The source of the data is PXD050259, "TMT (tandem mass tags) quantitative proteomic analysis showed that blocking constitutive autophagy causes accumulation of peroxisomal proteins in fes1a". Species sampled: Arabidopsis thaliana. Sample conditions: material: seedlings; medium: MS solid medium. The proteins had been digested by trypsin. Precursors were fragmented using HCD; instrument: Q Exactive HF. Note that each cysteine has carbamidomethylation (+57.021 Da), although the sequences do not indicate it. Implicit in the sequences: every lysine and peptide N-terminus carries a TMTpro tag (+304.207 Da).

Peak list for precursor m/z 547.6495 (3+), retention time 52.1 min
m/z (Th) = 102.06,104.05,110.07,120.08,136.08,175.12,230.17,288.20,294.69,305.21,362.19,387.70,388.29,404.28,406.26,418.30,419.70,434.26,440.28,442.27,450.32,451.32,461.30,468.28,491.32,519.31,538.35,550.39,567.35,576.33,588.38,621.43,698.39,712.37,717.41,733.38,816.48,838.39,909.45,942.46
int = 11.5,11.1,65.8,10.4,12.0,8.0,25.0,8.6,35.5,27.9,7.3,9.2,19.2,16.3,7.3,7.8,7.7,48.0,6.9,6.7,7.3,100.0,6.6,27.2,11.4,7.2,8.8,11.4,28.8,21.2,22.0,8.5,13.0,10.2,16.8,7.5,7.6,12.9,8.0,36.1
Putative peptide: VSPEVIAEHTVR
Conf.: almost certain
Explained intensity: 24%
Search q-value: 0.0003
Fragment assignments: 102.06 E immonium, 110.07 H immonium, 175.12 y1, 305.21 whole tag, 404.28 b1, 491.32 b2, 712.37 y6, 717.41 b4, 816.48 b5